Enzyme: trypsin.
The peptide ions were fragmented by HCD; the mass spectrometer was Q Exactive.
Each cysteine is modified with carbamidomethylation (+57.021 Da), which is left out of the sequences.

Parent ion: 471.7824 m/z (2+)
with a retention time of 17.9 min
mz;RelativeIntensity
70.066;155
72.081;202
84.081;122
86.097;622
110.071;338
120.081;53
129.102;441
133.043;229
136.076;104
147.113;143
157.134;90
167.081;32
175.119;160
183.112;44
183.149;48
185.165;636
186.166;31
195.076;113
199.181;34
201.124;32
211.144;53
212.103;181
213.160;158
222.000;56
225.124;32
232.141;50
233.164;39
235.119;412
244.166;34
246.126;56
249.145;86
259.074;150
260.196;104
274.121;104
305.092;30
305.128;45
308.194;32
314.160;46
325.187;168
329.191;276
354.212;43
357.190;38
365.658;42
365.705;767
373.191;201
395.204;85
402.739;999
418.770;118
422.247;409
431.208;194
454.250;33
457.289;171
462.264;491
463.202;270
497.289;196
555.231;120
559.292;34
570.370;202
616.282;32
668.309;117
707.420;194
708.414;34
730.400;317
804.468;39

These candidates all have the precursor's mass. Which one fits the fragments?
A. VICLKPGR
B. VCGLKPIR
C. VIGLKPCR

A, sequence VICLKPGR. Totals of matched b and y ions: 10 for A, 2 for B and 5 for C.

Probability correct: 99%
Annotation:
175.119 y1
232.141 y2
329.191 y3
457.289 y4
570.370 y5
730.400 y6
365.705 y6^2
422.247 y7^2
213.160 b2
373.191 b3
357.190 y6-17^2
185.165 a2
246.126 int(IC-28)
274.121 int(IC)
70.066 P immonium
72.081 V immonium
84.081 K-17 immonium
86.097 L/I immonium
133.043 C(cam) immonium
186.166 a2 M+1